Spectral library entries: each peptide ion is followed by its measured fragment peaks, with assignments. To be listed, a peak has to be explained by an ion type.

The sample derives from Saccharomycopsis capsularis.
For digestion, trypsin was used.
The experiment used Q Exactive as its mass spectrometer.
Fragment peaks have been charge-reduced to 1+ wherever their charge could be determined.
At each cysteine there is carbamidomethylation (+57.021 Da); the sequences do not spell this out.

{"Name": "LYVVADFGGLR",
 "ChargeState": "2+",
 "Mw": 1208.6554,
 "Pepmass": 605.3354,
 "mz_values": [120.081, 136.075, 143.118, 158.093, 171.113, 175.118, 249.159, 277.154, 376.224, 402.244, 549.314, 664.341, 735.372, 834.444, 933.514],
 "intensity_values": [387, 1000, 85, 40, 67, 162, 738, 690, 111, 38, 430, 135, 337, 465, 364],
 "ann": ["immonium F", "immonium Y", "int. VA-CO", "y1-NH3", "int. VA", "y1", "a2", "b2", "b3", "y4", "y5", "y6", "y7", "y8", "y9"]}
P(correct): 99%